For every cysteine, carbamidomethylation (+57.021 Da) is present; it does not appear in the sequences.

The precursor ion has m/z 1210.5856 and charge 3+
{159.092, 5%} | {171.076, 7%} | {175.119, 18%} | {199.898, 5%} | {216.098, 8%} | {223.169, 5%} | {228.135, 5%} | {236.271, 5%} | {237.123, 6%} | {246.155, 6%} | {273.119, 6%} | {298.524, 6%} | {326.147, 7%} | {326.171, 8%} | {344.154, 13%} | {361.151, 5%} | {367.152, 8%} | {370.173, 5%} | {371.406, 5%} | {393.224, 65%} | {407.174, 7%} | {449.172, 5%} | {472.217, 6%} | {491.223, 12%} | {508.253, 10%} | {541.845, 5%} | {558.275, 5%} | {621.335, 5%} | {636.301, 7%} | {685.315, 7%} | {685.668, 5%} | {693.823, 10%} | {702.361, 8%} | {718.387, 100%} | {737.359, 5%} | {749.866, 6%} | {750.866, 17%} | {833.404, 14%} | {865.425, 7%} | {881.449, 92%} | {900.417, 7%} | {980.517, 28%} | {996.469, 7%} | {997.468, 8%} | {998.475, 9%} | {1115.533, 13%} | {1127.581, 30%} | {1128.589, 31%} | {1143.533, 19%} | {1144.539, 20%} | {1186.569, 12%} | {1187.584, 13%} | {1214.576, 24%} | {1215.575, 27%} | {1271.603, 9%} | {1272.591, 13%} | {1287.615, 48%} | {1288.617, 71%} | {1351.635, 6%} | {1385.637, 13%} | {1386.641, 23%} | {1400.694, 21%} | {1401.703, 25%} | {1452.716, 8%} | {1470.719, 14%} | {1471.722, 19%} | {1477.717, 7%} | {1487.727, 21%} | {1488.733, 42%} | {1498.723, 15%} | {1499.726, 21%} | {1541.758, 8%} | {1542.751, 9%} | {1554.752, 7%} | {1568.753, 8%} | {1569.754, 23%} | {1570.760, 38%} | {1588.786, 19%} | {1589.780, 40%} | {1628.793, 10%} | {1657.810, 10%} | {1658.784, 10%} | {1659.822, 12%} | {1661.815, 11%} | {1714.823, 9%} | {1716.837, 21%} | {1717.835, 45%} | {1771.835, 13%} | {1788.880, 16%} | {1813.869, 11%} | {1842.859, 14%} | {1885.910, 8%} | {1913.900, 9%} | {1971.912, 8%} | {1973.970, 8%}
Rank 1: NTQFWRYFAGNLASGGAAGATSLCFVYPLDFAR at M+1
Estimated probability: 0.80
Marked peaks: 159.092 [imm W], 175.119 [y1], 216.098 [b2], 228.135 [int(NL)], 246.155 [y2], 273.119 [int(ASGG)], 326.147 [b3-H2O], 326.171 [int(PLD)], 344.154 [b3], 361.151 [int(SLC)], 393.224 [y3], 407.174 [int(CFV)], 491.223 [b4], 508.253 [y4], 621.335 [y5], 636.301 [b10^2], 718.387 [y6], 749.866 [b12^2], 833.404 [b6], 881.449 [y7], 980.517 [y8], 996.469 [b7], 997.468 [b7+i], 998.475 [b7+2i], 1115.533 [a8], 1127.581 [y9], 1128.589 [y9+i], 1143.533 [b8], 1144.539 [b8+i], 1186.569 [a9], 1214.576 [b9], 1215.575 [b9+i], 1271.603 [b10], 1287.615 [y10], 1288.617 [y10+i], 1385.637 [b11], 1386.641 [b11+i], 1400.694 [y11], 1401.703 [y11+i], 1470.719 [y12-NH3], 1471.722 [y12-NH3+i], 1487.727 [y12], 1488.733 [y12+i], 1498.723 [b12], 1499.726 [b12+i], 1541.758 [a13], 1542.751 [a13+i], 1569.754 [b13], 1570.760 [y13-H2O], 1588.786 [y13], 1589.780 [y13+i], 1659.822 [y14], 1716.837 [y15], 1717.835 [y15+i]

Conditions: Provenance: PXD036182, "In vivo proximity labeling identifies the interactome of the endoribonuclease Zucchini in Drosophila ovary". The origin of the sample is Drosophila melanogaster. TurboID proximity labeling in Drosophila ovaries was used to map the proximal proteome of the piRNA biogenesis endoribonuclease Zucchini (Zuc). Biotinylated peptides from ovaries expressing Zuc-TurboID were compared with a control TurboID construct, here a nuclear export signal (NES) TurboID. Sample conditions: material: ovary; genotype: transgenic Zucchini-TurboID; treatment: bait: Zucchini-TurboID; extract: streptavidin-enriched biotinylated peptides. The protein sample was treated with trypsin for digestion. Peptides were fragmented with HCD and the spectra were recorded on Orbitrap Eclipse.